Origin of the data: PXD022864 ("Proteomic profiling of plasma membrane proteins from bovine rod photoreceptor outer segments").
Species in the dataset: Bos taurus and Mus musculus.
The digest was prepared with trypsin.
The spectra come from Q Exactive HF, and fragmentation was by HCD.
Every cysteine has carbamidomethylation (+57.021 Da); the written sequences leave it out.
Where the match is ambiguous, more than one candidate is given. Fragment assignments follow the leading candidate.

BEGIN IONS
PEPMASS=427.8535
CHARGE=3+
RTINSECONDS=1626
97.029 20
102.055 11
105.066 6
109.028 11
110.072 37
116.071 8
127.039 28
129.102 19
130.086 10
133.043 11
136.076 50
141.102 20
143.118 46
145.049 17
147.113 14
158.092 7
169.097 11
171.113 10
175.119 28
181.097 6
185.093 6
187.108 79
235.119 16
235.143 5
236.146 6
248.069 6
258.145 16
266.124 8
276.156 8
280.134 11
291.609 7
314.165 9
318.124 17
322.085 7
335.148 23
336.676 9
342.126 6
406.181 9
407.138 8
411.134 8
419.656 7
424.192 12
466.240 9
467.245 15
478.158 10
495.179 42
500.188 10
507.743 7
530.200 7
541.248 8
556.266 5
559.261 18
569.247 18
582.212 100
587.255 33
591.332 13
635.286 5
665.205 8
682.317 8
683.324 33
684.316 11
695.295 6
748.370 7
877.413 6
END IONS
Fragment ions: 175.119 [y1], 335.148 [y2], 495.179 [y3], 582.212 [y4], 291.609 [y4 2+], 695.295 [y5], 266.124 [b3], 424.192 [b5], 587.255 [b6], 158.092 [y1-NH3], 318.124 [y2-NH3], 478.158 [y3-NH3], 406.181 [b5-H2O], 569.247 [b6-H2O], 559.261 [a6], 110.072 [imm. H], 133.043 [imm. C(cam)], 136.076 [imm. Y]
Shortlist: {"AGHTGYLSCCR": "99%"}
Calculated monoisotopic mass: 1280.5390 Da
Cleavages seen: 7 of 10
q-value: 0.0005
Neutral mass: 1280.539 Da
Termini: one end was not made by the enzyme
Order taken from the database: A1-H3, T4-G5